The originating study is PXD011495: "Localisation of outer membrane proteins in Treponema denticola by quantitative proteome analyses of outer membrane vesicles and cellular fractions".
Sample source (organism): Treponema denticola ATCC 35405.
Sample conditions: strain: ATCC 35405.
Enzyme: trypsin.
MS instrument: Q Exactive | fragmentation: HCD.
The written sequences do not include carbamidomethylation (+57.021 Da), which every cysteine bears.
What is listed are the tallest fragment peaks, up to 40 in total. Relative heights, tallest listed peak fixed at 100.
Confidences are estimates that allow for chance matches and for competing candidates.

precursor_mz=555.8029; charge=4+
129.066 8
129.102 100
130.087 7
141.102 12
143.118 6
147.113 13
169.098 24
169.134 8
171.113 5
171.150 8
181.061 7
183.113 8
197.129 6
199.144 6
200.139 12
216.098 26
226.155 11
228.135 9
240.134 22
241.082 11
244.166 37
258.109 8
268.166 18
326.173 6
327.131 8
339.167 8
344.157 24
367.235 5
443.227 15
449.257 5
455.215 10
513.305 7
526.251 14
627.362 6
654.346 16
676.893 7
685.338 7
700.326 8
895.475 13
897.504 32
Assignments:
| m/z | ion |
|---|---|
| 129.102 | y1-H2O |
| 130.087 | y1-NH3 |
| 147.113 | y1 |
| 216.098 | b2 |
| 226.155 | y2-H2O |
| 244.166 | y2 |
| 268.166 | int. PAV |
| 326.173 | int. PVE |
| 327.131 | b3-NH3 |
| 344.157 | b3 |
| 367.235 | int. PAVV |
| 443.227 | b4 |
| 449.257 | y8²⁺ |
| 455.215 | int. PVEE |
| 513.305 | y9²⁺ |
| 526.251 | int. PVEEA |
| 627.362 | y11²⁺ |
| 654.346 | int. PVEEAK |
| 676.893 | y12²⁺ |
| 700.326 | b6 |
| 897.504 | y8 |
Rank 1: SQQVQEPAVVEKPVEEAKPK, 99%
Mods: none; Source protein: Lipoprotein, putative (TDE_2350, Q73K72); Species: Treponema denticola; Precursor neutral mass: 2219.182 Da; Order taken from the database: S1-Q2, Q5-E6, P7-A8, V10-E11, P13-K18